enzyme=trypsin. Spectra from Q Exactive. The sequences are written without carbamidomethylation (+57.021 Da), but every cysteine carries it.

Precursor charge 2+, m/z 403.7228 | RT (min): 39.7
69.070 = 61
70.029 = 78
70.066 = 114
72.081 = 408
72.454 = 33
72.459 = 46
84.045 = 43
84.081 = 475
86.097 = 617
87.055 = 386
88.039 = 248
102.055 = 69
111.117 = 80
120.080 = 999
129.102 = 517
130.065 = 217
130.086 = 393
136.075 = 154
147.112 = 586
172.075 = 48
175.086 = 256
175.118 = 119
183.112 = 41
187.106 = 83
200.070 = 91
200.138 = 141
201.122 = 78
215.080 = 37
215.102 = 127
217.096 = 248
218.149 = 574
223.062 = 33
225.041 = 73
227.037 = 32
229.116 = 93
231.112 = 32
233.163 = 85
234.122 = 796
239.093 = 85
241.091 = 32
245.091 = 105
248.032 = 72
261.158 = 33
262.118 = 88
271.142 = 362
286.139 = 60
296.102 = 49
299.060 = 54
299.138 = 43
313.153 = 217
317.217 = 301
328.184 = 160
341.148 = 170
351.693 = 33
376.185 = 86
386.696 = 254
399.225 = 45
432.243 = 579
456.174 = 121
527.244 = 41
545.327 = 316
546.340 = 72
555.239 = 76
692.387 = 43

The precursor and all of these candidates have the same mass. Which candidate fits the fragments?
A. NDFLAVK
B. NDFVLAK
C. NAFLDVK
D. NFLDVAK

Answer: D

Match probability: 0.99
Marked peaks:
120.080  imm. F
234.122  a2
86.097  imm. L/I
147.112  y1
432.243  y4
218.149  y2
129.102  y1-18
84.081  imm. K-17
72.081  imm. V
130.086  y1-17
87.055  a1
545.327  y5
317.217  y3
88.039  imm. D
328.184  int LDV
200.138  y2-18
215.102  int DV
245.091  b2-17
229.116  int LD
262.118  b2
376.185  int FLD
233.163  int FL-28
187.106  int DV-28
201.122  y2-17
286.139  int DVA
399.225  int LDVA
261.158  int FL